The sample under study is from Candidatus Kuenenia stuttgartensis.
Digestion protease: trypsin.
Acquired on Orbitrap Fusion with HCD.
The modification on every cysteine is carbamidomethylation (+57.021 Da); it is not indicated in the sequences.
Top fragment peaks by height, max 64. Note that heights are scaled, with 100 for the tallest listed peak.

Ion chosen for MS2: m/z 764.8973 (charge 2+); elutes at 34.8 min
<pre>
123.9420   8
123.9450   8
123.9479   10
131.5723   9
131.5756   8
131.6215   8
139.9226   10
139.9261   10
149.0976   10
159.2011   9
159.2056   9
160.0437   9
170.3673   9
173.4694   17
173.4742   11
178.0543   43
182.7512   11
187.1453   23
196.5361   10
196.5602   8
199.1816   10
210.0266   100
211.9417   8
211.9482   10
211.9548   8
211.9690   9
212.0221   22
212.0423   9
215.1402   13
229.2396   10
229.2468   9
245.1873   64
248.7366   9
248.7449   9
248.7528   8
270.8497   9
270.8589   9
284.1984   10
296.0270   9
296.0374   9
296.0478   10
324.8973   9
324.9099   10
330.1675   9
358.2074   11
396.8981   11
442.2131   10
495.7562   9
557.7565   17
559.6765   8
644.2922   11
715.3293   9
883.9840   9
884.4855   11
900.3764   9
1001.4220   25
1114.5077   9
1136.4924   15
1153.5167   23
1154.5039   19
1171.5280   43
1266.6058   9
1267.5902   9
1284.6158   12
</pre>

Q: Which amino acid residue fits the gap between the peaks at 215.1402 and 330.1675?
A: Gap of 115.0273 observed, consistent with residue mass 115.0269 for aspartate (D).

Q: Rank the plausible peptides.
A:
1. TLDEGQAGDNLGLLL	99%

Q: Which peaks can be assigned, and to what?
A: 187.1453 is a2, 215.1402 is b2, 245.1873 is y2, 284.1984 is int. LGL, 330.1675 is b3, 644.2922 is b6, 715.3293 is b7, 1001.4220 is b10, 1114.5077 is b11, 1153.5167 is b12-H2O, 1154.5039 is b12-NH3, 1171.5280 is b12, 1266.6058 is b13-H2O, 1267.5902 is b13-NH3, 1284.6158 is b13

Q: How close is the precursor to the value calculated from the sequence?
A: Error +1.3 ppm vs. calculated m/z 764.8963.

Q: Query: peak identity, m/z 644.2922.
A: m/z 644.2922 is labelled b6, which refers to the first 6 residues (TLDEGQ), charge 1+.

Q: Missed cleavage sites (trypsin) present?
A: None present.

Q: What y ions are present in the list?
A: y2.